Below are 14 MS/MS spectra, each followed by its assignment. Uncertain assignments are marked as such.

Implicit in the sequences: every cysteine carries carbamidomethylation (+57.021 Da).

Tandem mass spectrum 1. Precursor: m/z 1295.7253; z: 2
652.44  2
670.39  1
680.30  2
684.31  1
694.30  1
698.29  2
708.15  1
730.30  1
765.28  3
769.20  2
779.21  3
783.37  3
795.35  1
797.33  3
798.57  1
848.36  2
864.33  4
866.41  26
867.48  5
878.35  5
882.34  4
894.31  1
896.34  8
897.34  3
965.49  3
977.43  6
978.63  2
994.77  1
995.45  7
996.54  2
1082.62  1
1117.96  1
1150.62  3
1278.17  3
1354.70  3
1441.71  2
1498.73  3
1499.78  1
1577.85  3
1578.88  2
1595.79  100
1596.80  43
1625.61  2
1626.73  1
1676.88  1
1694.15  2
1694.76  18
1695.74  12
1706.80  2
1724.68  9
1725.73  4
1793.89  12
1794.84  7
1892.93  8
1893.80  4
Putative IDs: {"LLEATGIVVVPGSGFGQVPGTWHIR": "confident"}
Peak identities:
652.44  2 = unknown
670.39  1 = unknown
680.30  2 = b7-H2O
684.31  1 = unknown
694.30  1 = unknown
698.29  2 = unknown
708.15  1 = unknown
730.30  1 = unknown
765.28  3 = unknown
769.20  2 = unknown
779.21  3 = b8-H2O
783.37  3 = unknown
795.35  1 = unknown
797.33  3 = b8
798.57  1 = unknown
848.36  2 = unknown
864.33  4 = unknown
866.41  26 = y7
867.48  5 = y7 13C
878.35  5 = b9-H2O
882.34  4 = unknown
894.31  1 = unknown
896.34  8 = b9
897.34  3 = b9 13C
965.49  3 = y8
977.43  6 = b10-H2O
978.63  2 = unknown
994.77  1 = unknown
995.45  7 = b10
996.54  2 = b10 13C
1082.62  1 = unknown
1117.96  1 = unknown
1150.62  3 = y10
1278.17  3 = unknown
1354.70  3 = y12
1441.71  2 = y13
1498.73  3 = y14
1499.78  1 = y14 13C
1577.85  3 = y15-H2O
1578.88  2 = y15-H2O 13C
1595.79  100 = y15
1596.80  43 = y15 13C
1625.61  2 = unknown
1626.73  1 = unknown
1676.88  1 = unknown
1694.15  2 = unknown
1694.76  18 = y16
1695.74  12 = y16 13C
1706.80  2 = unknown
1724.68  9 = b18
1725.73  4 = b18 13C
1793.89  12 = y17
1794.84  7 = y17 13C
1892.93  8 = y18
1893.80  4 = y18 13C

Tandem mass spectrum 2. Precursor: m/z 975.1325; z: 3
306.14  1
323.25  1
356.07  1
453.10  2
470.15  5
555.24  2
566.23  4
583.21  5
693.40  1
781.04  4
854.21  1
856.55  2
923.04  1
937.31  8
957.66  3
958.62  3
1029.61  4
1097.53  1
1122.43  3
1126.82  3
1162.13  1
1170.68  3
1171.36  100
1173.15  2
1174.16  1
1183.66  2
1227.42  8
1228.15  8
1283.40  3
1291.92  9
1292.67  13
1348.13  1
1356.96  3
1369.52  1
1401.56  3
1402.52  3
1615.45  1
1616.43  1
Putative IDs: {"NPEEIPWAAAGAEYVVESTGVFTDKDK": "probable"}
Peak identities:
306.14  1 = unknown
323.25  1 = unknown
356.07  1 = unknown
453.10  2 = unknown
470.15  5 = b4
555.24  2 = unknown
566.23  4 = b5-NH3
583.21  5 = b5
693.40  1 = unknown
781.04  4 = y22^3
854.21  1 = unknown
856.55  2 = unknown
923.04  1 = unknown
937.31  8 = b8
957.66  3 = b18^2
958.62  3 = unknown
1029.61  4 = y20^2
1097.53  1 = y10
1122.43  3 = y21^2
1126.82  3 = unknown
1162.13  1 = unknown
1170.68  3 = unknown
1171.36  100 = y22^2
1173.15  2 = unknown
1174.16  1 = unknown
1183.66  2 = unknown
1227.42  8 = y23^2
1228.15  8 = unknown
1283.40  3 = unknown
1291.92  9 = y24^2
1292.67  13 = unknown
1348.13  1 = unknown
1356.96  3 = y25^2
1369.52  1 = unknown
1401.56  3 = unknown
1402.52  3 = unknown
1615.45  1 = unknown
1616.43  1 = unknown

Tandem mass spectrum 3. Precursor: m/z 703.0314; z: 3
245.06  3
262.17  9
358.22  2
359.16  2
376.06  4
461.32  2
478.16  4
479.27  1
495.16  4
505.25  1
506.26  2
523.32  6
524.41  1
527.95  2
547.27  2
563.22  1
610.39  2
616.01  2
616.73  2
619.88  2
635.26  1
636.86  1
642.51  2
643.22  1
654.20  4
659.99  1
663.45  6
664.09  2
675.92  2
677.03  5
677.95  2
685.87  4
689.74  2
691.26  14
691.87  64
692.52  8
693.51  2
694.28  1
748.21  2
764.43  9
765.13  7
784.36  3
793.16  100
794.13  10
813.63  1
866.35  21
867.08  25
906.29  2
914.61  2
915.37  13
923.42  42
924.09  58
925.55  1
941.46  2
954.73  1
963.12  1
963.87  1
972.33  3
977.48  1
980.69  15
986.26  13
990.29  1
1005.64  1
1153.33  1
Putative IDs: {"FNNFGMASALIQHEFRPK": "confident"}
Peak identities:
245.06  3 = b2-NH3
262.17  9 = b2
358.22  2 = b3-H2O
359.16  2 = unknown
376.06  4 = b3
461.32  2 = unknown
478.16  4 = unknown
479.27  1 = unknown
495.16  4 = unknown
505.25  1 = unknown
506.26  2 = b4-NH3
523.32  6 = b4
524.41  1 = b4 13C
527.95  2 = unknown
547.27  2 = y4
563.22  1 = unknown
610.39  2 = unknown
616.01  2 = unknown
616.73  2 = unknown
619.88  2 = y10^2
635.26  1 = unknown
636.86  1 = unknown
642.51  2 = unknown
643.22  1 = unknown
654.20  4 = unknown
659.99  1 = unknown
663.45  6 = y11^2
664.09  2 = unknown
675.92  2 = unknown
677.03  5 = unknown
677.95  2 = unknown
685.87  4 = unknown
689.74  2 = unknown
691.26  14 = unknown
691.87  64 = unknown
692.52  8 = unknown
693.51  2 = unknown
694.28  1 = unknown
748.21  2 = unknown
764.43  9 = y13^2 or b7-H2O
765.13  7 = unknown
784.36  3 = unknown
793.16  100 = y14^2
794.13  10 = unknown
813.63  1 = unknown
866.35  21 = y15^2
867.08  25 = unknown
906.29  2 = unknown
914.61  2 = y16-H2O^2
915.37  13 = unknown
923.42  42 = y16^2
924.09  58 = unknown
925.55  1 = unknown
941.46  2 = unknown
954.73  1 = unknown
963.12  1 = unknown
963.87  1 = unknown
972.33  3 = unknown
977.48  1 = unknown
980.69  15 = y17^2
986.26  13 = unknown
990.29  1 = unknown
1005.64  1 = unknown
1153.33  1 = unknown

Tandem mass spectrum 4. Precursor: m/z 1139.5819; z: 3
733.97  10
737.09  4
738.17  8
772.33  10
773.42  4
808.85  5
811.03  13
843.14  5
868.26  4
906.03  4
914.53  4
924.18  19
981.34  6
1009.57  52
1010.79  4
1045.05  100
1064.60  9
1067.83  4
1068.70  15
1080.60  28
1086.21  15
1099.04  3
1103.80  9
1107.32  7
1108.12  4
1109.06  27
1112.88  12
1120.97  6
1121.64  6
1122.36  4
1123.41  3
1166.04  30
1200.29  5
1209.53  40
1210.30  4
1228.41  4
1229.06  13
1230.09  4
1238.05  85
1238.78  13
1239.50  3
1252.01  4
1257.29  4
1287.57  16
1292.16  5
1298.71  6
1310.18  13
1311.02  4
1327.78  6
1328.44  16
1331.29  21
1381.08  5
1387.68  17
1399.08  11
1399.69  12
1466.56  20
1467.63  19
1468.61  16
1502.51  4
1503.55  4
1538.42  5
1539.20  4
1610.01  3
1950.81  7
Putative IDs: {"SVDDLILSVGSGGGAAPVAAAAAPAAGGGAAAAPAAEEKK": "probable"}
Peak identities:
733.97  10 = unknown
737.09  4 = unknown
738.17  8 = b7-H2O
772.33  10 = y7
773.42  4 = y7 13C
808.85  5 = unknown
811.03  13 = unknown
843.14  5 = unknown
868.26  4 = unknown
906.03  4 = unknown
914.53  4 = unknown
924.18  19 = unknown
981.34  6 = b10-H2O
1009.57  52 = y24^2
1010.79  4 = unknown
1045.05  100 = y25^2
1064.60  9 = unknown
1067.83  4 = unknown
1068.70  15 = unknown
1080.60  28 = y26^2
1086.21  15 = b11 or b26-H2O^2
1099.04  3 = unknown
1103.80  9 = unknown
1107.32  7 = unknown
1108.12  4 = unknown
1109.06  27 = y27^2
1112.88  12 = unknown
1120.97  6 = unknown
1121.64  6 = unknown
1122.36  4 = unknown
1123.41  3 = unknown
1166.04  30 = y29^2
1200.29  5 = b13
1209.53  40 = y30^2
1210.30  4 = unknown
1228.41  4 = unknown
1229.06  13 = y31-H2O^2
1230.09  4 = unknown
1238.05  85 = y31^2
1238.78  13 = unknown
1239.50  3 = b14-H2O
1252.01  4 = b31^2
1257.29  4 = b14
1287.57  16 = y32^2 or b32^2
1292.16  5 = unknown
1298.71  6 = unknown
1310.18  13 = unknown
1311.02  4 = unknown
1327.78  6 = unknown
1328.44  16 = b15
1331.29  21 = y33^2
1381.08  5 = unknown
1387.68  17 = y34^2
1399.08  11 = unknown
1399.69  12 = b16
1466.56  20 = y17
1467.63  19 = y17 13C
1468.61  16 = unknown
1502.51  4 = unknown
1503.55  4 = unknown
1538.42  5 = unknown
1539.20  4 = unknown
1610.01  3 = unknown
1950.81  7 = b23

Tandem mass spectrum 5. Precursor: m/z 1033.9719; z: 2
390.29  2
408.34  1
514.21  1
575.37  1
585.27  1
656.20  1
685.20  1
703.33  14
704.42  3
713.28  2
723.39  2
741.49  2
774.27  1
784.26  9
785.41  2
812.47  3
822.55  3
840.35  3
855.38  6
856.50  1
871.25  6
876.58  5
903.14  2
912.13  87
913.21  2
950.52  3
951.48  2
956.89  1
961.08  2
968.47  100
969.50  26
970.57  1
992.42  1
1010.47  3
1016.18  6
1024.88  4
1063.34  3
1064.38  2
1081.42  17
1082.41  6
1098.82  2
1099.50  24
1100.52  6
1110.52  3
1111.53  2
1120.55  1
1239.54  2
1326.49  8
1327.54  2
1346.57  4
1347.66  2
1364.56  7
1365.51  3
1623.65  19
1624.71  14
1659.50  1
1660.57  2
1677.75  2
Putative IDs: {"EDAKPAESEAAPPAPSEGGEK": "confident"}
Peak identities:
390.29  2 = y4
408.34  1 = unknown
514.21  1 = unknown
575.37  1 = unknown
585.27  1 = unknown
656.20  1 = unknown
685.20  1 = unknown
703.33  14 = y7
704.42  3 = y7 13C
713.28  2 = unknown
723.39  2 = b7-H2O
741.49  2 = unknown
774.27  1 = unknown
784.26  9 = unknown
785.41  2 = unknown
812.47  3 = y17^2
822.55  3 = unknown
840.35  3 = unknown
855.38  6 = unknown
856.50  1 = unknown
871.25  6 = y9
876.58  5 = y18^2
903.14  2 = unknown
912.13  87 = y19^2
913.21  2 = unknown
950.52  3 = y10-H2O
951.48  2 = unknown
956.89  1 = unknown
961.08  2 = unknown
968.47  100 = y10
969.50  26 = y10 13C
970.57  1 = unknown
992.42  1 = unknown
1010.47  3 = b10-H2O
1016.18  6 = unknown
1024.88  4 = prec-H2O^2
1063.34  3 = unknown
1064.38  2 = unknown
1081.42  17 = b11-H2O
1082.41  6 = unknown
1098.82  2 = unknown
1099.50  24 = b11
1100.52  6 = b11 13C
1110.52  3 = y12
1111.53  2 = y12 13C
1120.55  1 = unknown
1239.54  2 = unknown
1326.49  8 = y14
1327.54  2 = y14 13C
1346.57  4 = b14-H2O
1347.66  2 = unknown
1364.56  7 = b14
1365.51  3 = b14 13C
1623.65  19 = y17
1624.71  14 = y17 13C
1659.50  1 = unknown
1660.57  2 = unknown
1677.75  2 = b17

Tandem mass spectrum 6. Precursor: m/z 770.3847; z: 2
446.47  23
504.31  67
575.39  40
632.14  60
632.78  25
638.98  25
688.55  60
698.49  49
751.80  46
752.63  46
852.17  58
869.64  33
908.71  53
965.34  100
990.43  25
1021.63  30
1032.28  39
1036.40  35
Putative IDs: {"[Gln->pyro-Glu]-QMYLLGYLANQSR": "probable"}
Peak identities:
446.47  23 = unknown
504.31  67 = y4
575.39  40 = y5
632.14  60 = b5
632.78  25 = unknown
638.98  25 = unknown
688.55  60 = y6
698.49  49 = unknown
751.80  46 = unknown
752.63  46 = unknown
852.17  58 = unknown
869.64  33 = unknown
908.71  53 = y8
965.34  100 = unknown
990.43  25 = unknown
1021.63  30 = y9
1032.28  39 = unknown
1036.40  35 = b9

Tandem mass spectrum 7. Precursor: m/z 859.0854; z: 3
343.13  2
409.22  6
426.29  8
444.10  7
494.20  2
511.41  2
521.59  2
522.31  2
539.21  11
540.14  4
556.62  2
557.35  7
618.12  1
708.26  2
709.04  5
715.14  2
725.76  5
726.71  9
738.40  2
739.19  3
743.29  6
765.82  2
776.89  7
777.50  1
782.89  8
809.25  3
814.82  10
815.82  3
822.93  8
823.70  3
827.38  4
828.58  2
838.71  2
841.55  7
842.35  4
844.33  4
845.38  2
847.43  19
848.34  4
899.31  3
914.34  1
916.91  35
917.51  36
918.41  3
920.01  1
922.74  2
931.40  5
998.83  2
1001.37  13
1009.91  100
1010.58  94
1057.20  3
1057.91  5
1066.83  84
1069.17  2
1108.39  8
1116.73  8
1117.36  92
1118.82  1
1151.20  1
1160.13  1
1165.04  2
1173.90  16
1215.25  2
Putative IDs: {"DNLTLWTSDISEDAAEEIKEAPK": "confident"}
Peak identities:
343.13  2 = b3
409.22  6 = unknown
426.29  8 = y4-H2O or b4-H2O
444.10  7 = unknown
494.20  2 = unknown
511.41  2 = unknown
521.59  2 = unknown
522.31  2 = unknown
539.21  11 = b5-H2O
540.14  4 = unknown
556.62  2 = unknown
557.35  7 = b5
618.12  1 = unknown
708.26  2 = unknown
709.04  5 = y13^2
715.14  2 = unknown
725.76  5 = unknown
726.71  9 = unknown
738.40  2 = unknown
739.19  3 = unknown
743.29  6 = b6
765.82  2 = unknown
776.89  7 = unknown
777.50  1 = unknown
782.89  8 = y21^3
809.25  3 = unknown
814.82  10 = unknown
815.82  3 = unknown
822.93  8 = y15^2
823.70  3 = unknown
827.38  4 = b7-NH3
828.58  2 = unknown
838.71  2 = unknown
841.55  7 = unknown
842.35  4 = unknown
844.33  4 = b7
845.38  2 = b7 13C
847.43  19 = unknown
848.34  4 = unknown
899.31  3 = unknown
914.34  1 = unknown
916.91  35 = y17^2
917.51  36 = unknown
918.41  3 = unknown
920.01  1 = unknown
922.74  2 = unknown
931.40  5 = b8
998.83  2 = unknown
1001.37  13 = y18-NH3^2 or y18-H2O^2
1009.91  100 = y18^2
1010.58  94 = unknown
1057.20  3 = unknown
1057.91  5 = unknown
1066.83  84 = y19^2 or b19^2
1069.17  2 = unknown
1108.39  8 = unknown
1116.73  8 = unknown
1117.36  92 = y20^2
1118.82  1 = unknown
1151.20  1 = unknown
1160.13  1 = unknown
1165.04  2 = unknown
1173.90  16 = y21^2
1215.25  2 = unknown

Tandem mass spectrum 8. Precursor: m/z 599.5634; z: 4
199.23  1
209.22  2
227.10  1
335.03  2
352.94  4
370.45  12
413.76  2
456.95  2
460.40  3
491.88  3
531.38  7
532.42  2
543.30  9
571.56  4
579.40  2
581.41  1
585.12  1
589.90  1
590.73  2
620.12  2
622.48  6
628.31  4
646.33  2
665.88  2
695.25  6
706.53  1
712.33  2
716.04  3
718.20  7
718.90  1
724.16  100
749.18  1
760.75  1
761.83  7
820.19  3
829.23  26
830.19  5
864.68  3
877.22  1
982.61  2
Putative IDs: {"IISSIEQKEEGRGNDAHAATIR": "confident"}
Peak identities:
199.23  1 = unknown
209.22  2 = unknown
227.10  1 = unknown
335.03  2 = unknown
352.94  4 = unknown
370.45  12 = y7^2
413.76  2 = unknown
456.95  2 = unknown
460.40  3 = y4
491.88  3 = unknown
531.38  7 = y5
532.42  2 = y5 13C
543.30  9 = unknown
571.56  4 = unknown
579.40  2 = unknown
581.41  1 = unknown
585.12  1 = unknown
589.90  1 = unknown
590.73  2 = unknown
620.12  2 = unknown
622.48  6 = unknown
628.31  4 = y17^3
646.33  2 = unknown
665.88  2 = y18^3
695.25  6 = unknown
706.53  1 = unknown
712.33  2 = unknown
716.04  3 = unknown
718.20  7 = unknown
718.90  1 = unknown
724.16  100 = y20^3
749.18  1 = unknown
760.75  1 = unknown
761.83  7 = unknown
820.19  3 = unknown
829.23  26 = b15^2
830.19  5 = unknown
864.68  3 = b16^2
877.22  1 = unknown
982.61  2 = unknown

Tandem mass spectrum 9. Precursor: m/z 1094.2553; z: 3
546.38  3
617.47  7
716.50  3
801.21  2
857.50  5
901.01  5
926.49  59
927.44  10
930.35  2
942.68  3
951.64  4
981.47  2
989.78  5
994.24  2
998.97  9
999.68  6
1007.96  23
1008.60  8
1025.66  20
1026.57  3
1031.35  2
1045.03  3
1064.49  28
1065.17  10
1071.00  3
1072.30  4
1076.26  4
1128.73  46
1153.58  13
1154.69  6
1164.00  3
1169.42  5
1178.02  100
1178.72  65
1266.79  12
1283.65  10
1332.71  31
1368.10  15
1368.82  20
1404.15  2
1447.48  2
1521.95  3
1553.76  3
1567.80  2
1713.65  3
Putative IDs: {"GGLVHPHTSIEDLDELSTLLQVPLVAGTVNR": "confident"}
Peak identities:
546.38  3 = y5
617.47  7 = y6
716.50  3 = y7
801.21  2 = b15^2
857.50  5 = b16^2
901.01  5 = b17^2
926.49  59 = y9
927.44  10 = y9 13C
930.35  2 = unknown
942.68  3 = b18-H2O^2
951.64  4 = b18^2
981.47  2 = b10-H2O
989.78  5 = unknown
994.24  2 = unknown
998.97  9 = b19-H2O^2
999.68  6 = b10
1007.96  23 = b19^2
1008.60  8 = unknown
1025.66  20 = y10
1026.57  3 = y10 13C
1031.35  2 = unknown
1045.03  3 = unknown
1064.49  28 = b20^2
1065.17  10 = unknown
1071.00  3 = unknown
1072.30  4 = unknown
1076.26  4 = unknown
1128.73  46 = b21^2 or b11
1153.58  13 = y11
1154.69  6 = y11 13C
1164.00  3 = unknown
1169.42  5 = unknown
1178.02  100 = b22^2
1178.72  65 = unknown
1266.79  12 = y12
1283.65  10 = unknown
1332.71  31 = b25^2
1368.10  15 = b26^2
1368.82  20 = unknown
1404.15  2 = unknown
1447.48  2 = unknown
1521.95  3 = unknown
1553.76  3 = b30^2
1567.80  2 = y15
1713.65  3 = unknown

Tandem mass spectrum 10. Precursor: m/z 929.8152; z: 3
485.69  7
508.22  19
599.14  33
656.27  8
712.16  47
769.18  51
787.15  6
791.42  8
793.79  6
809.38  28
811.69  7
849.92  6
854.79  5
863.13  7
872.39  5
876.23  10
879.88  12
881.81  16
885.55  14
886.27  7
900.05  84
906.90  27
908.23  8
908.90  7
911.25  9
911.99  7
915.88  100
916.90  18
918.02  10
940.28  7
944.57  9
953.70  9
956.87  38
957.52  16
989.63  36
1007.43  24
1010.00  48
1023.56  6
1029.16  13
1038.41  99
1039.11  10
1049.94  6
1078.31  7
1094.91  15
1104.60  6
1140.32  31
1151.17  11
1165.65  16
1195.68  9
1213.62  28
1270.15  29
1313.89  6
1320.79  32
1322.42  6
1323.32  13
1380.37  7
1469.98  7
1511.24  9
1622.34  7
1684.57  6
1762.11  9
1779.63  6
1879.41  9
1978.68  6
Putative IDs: {"[Acetyl]-ASEGVLLGMGNPLLDISAVVDDAFLTK": "probable"}
Peak identities:
485.69  7 = unknown
508.22  19 = y4
599.14  33 = b6
656.27  8 = unknown
712.16  47 = b7
769.18  51 = b8
787.15  6 = unknown
791.42  8 = y7-H2O
793.79  6 = unknown
809.38  28 = y7
811.69  7 = b16^2
849.92  6 = y16-H2O^2
854.79  5 = unknown
863.13  7 = unknown
872.39  5 = a9
876.23  10 = unknown
879.88  12 = unknown
881.81  16 = b18-H2O^2
885.55  14 = unknown
886.27  7 = unknown
900.05  84 = unknown
906.90  27 = y17-H2O^2
908.23  8 = y8
908.90  7 = unknown
911.25  9 = unknown
911.99  7 = unknown
915.88  100 = y17^2
916.90  18 = unknown
918.02  10 = unknown
940.28  7 = unknown
944.57  9 = y18^2
953.70  9 = unknown
956.87  38 = unknown
957.52  16 = b10
989.63  36 = unknown
1007.43  24 = y9
1010.00  48 = y19^2
1023.56  6 = unknown
1029.16  13 = unknown
1038.41  99 = y20^2
1039.11  10 = unknown
1049.94  6 = unknown
1078.31  7 = y10
1094.91  15 = y21^2
1104.60  6 = unknown
1140.32  31 = b23^2
1151.17  11 = unknown
1165.65  16 = y11
1195.68  9 = unknown
1213.62  28 = unknown
1270.15  29 = unknown
1313.89  6 = unknown
1320.79  32 = b26^2
1322.42  6 = unknown
1323.32  13 = unknown
1380.37  7 = unknown
1469.98  7 = unknown
1511.24  9 = unknown
1622.34  7 = unknown
1684.57  6 = unknown
1762.11  9 = unknown
1779.63  6 = unknown
1879.41  9 = unknown
1978.68  6 = unknown

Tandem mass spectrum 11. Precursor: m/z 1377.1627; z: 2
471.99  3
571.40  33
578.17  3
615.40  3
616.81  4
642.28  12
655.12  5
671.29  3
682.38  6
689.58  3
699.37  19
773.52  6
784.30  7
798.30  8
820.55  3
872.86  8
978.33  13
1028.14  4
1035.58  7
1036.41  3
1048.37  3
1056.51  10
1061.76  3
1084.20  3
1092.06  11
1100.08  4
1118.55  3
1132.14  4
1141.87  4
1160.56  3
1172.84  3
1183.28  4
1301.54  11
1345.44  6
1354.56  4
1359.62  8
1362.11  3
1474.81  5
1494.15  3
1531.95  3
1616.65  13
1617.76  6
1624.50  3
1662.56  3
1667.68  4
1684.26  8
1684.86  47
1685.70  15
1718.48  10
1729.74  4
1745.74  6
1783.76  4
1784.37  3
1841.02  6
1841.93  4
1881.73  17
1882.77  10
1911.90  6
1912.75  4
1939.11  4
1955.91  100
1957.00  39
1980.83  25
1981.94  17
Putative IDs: {"[Gln->pyro-Glu]-QVFNVAGVPIEWEEHYVGTEVDPR": "confident"}
Peak identities:
471.99  3 = b4
571.40  33 = b5
578.17  3 = unknown
615.40  3 = y5
616.81  4 = unknown
642.28  12 = b6
655.12  5 = unknown
671.29  3 = a7
682.38  6 = b7-NH3
689.58  3 = unknown
699.37  19 = b7
773.52  6 = y7
784.30  7 = unknown
798.30  8 = b8
820.55  3 = unknown
872.86  8 = unknown
978.33  13 = y16^2
1028.14  4 = y17^2
1035.58  7 = y9
1036.41  3 = y9 13C
1048.37  3 = unknown
1056.51  10 = y18^2
1061.76  3 = unknown
1084.20  3 = unknown
1092.06  11 = y19^2
1100.08  4 = unknown
1118.55  3 = unknown
1132.14  4 = unknown
1141.87  4 = unknown
1160.56  3 = unknown
1172.84  3 = unknown
1183.28  4 = unknown
1301.54  11 = y11
1345.44  6 = unknown
1354.56  4 = unknown
1359.62  8 = unknown
1362.11  3 = unknown
1474.81  5 = unknown
1494.15  3 = unknown
1531.95  3 = unknown
1616.65  13 = y13
1617.76  6 = y13 13C
1624.50  3 = unknown
1662.56  3 = unknown
1667.68  4 = unknown
1684.26  8 = unknown
1684.86  47 = unknown
1685.70  15 = unknown
1718.48  10 = b15
1729.74  4 = unknown
1745.74  6 = y14
1783.76  4 = unknown
1784.37  3 = unknown
1841.02  6 = unknown
1841.93  4 = unknown
1881.73  17 = b16
1882.77  10 = b16 13C
1911.90  6 = unknown
1912.75  4 = unknown
1939.11  4 = unknown
1955.91  100 = y16
1957.00  39 = y16 13C
1980.83  25 = b17
1981.94  17 = b17 13C

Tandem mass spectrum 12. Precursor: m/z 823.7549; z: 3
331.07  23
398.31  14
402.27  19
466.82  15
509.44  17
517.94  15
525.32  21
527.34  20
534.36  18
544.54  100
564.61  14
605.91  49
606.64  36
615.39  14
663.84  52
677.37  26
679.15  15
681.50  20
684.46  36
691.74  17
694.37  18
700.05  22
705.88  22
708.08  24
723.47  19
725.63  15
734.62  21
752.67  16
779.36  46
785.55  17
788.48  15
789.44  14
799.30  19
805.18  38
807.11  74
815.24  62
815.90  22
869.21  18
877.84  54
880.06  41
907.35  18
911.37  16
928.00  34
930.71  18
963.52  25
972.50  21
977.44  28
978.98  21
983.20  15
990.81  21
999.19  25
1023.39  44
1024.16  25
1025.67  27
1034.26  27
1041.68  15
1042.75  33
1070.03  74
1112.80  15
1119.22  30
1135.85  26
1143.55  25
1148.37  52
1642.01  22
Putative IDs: {"AIATESQQAQVQAAATDAVAAAAVGR": "possible"}
Peak identities:
331.07  23 = y3
398.31  14 = unknown
402.27  19 = y4
466.82  15 = unknown
509.44  17 = unknown
517.94  15 = unknown
525.32  21 = unknown
527.34  20 = y6-NH3
534.36  18 = unknown
544.54  100 = y6
564.61  14 = unknown
605.91  49 = unknown
606.64  36 = unknown
615.39  14 = y7
663.84  52 = b13^2
677.37  26 = unknown
679.15  15 = unknown
681.50  20 = unknown
684.46  36 = unknown
691.74  17 = unknown
694.37  18 = unknown
700.05  22 = unknown
705.88  22 = unknown
708.08  24 = unknown
723.47  19 = unknown
725.63  15 = unknown
734.62  21 = unknown
752.67  16 = unknown
779.36  46 = unknown
785.55  17 = unknown
788.48  15 = unknown
789.44  14 = unknown
799.30  19 = unknown
805.18  38 = unknown
807.11  74 = unknown
815.24  62 = unknown
815.90  22 = unknown
869.21  18 = unknown
877.84  54 = unknown
880.06  41 = unknown
907.35  18 = unknown
911.37  16 = unknown
928.00  34 = b19^2
930.71  18 = unknown
963.52  25 = b20^2
972.50  21 = unknown
977.44  28 = unknown
978.98  21 = unknown
983.20  15 = unknown
990.81  21 = unknown
999.19  25 = b21^2
1023.39  44 = unknown
1024.16  25 = unknown
1025.67  27 = b22-H2O^2
1034.26  27 = unknown
1041.68  15 = unknown
1042.75  33 = unknown
1070.03  74 = b23^2
1112.80  15 = unknown
1119.22  30 = unknown
1135.85  26 = unknown
1143.55  25 = y13
1148.37  52 = b25^2
1642.01  22 = unknown

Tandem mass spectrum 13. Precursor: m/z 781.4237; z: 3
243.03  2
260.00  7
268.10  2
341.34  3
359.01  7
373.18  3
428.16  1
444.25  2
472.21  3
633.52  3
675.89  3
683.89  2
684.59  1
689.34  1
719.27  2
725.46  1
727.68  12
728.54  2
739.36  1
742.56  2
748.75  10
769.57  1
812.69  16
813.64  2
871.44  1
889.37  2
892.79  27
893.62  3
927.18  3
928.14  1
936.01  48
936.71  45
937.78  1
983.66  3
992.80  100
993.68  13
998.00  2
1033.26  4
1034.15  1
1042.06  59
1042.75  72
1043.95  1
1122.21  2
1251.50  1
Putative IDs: {"VCVLSCGISTGLGATINVAKPPK": "probable"}
Peak identities:
243.03  2 = unknown
260.00  7 = b2
268.10  2 = unknown
341.34  3 = y3
359.01  7 = b3
373.18  3 = unknown
428.16  1 = unknown
444.25  2 = unknown
472.21  3 = b4
633.52  3 = y13^2
675.89  3 = unknown
683.89  2 = y14^2
684.59  1 = unknown
689.34  1 = unknown
719.27  2 = unknown
725.46  1 = unknown
727.68  12 = y15^2
728.54  2 = unknown
739.36  1 = unknown
742.56  2 = unknown
748.75  10 = y22^3
769.57  1 = unknown
812.69  16 = y17^2
813.64  2 = unknown
871.44  1 = unknown
889.37  2 = unknown
892.79  27 = y18^2 or b18-H2O^2
893.62  3 = unknown
927.18  3 = y19-H2O^2
928.14  1 = unknown
936.01  48 = y19^2
936.71  45 = unknown
937.78  1 = unknown
983.66  3 = y20-H2O^2
992.80  100 = y20^2
993.68  13 = unknown
998.00  2 = unknown
1033.26  4 = y21-H2O^2
1034.15  1 = unknown
1042.06  59 = y21^2
1042.75  72 = unknown
1043.95  1 = unknown
1122.21  2 = y22^2
1251.50  1 = unknown

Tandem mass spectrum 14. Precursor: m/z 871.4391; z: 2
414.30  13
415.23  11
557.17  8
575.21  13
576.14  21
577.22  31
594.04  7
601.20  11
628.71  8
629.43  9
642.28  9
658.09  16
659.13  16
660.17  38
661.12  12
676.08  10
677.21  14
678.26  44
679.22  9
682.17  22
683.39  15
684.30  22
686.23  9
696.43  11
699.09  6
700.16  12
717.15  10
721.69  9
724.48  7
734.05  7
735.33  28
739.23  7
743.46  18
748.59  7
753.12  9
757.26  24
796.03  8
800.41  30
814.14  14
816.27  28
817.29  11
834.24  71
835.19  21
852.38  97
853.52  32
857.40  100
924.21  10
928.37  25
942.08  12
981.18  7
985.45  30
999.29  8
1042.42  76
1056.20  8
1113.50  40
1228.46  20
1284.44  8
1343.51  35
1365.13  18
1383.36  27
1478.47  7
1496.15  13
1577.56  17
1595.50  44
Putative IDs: {"VEAVDDAGGAGGGGGGGVLVK": "confident"}
Peak identities:
414.30  13 = unknown
415.23  11 = unknown
557.17  8 = y15^2
575.21  13 = unknown
576.14  21 = unknown
577.22  31 = unknown
594.04  7 = unknown
601.20  11 = a6
628.71  8 = unknown
629.43  9 = y7
642.28  9 = unknown
658.09  16 = unknown
659.13  16 = unknown
660.17  38 = unknown
661.12  12 = unknown
676.08  10 = unknown
677.21  14 = unknown
678.26  44 = unknown
679.22  9 = unknown
682.17  22 = b7-H2O
683.39  15 = unknown
684.30  22 = unknown
686.23  9 = y8
696.43  11 = unknown
699.09  6 = unknown
700.16  12 = b7
717.15  10 = unknown
721.69  9 = y18^2
724.48  7 = unknown
734.05  7 = unknown
735.33  28 = unknown
739.23  7 = b8-H2O
743.46  18 = y9
748.59  7 = unknown
753.12  9 = unknown
757.26  24 = b8
796.03  8 = unknown
800.41  30 = y10
814.14  14 = b9
816.27  28 = unknown
817.29  11 = unknown
834.24  71 = unknown
835.19  21 = unknown
852.38  97 = unknown
853.52  32 = unknown
857.40  100 = y11
924.21  10 = b11-H2O
928.37  25 = y12
942.08  12 = unknown
981.18  7 = b12-H2O
985.45  30 = y13
999.29  8 = b12
1042.42  76 = y14
1056.20  8 = b13
1113.50  40 = y15
1228.46  20 = y16
1284.44  8 = b17
1343.51  35 = y17
1365.13  18 = unknown
1383.36  27 = b18
1478.47  7 = b19-H2O
1496.15  13 = unknown
1577.56  17 = b20-H2O
1595.50  44 = b20

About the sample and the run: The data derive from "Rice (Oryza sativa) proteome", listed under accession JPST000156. The sample material stems from Oryza sativa. Digestion protease: trypsin. Tandem mass spectra were obtained on LTQ Orbitrap. Low-resolution MS/MS; allow 0.5 m/z on fragment masses.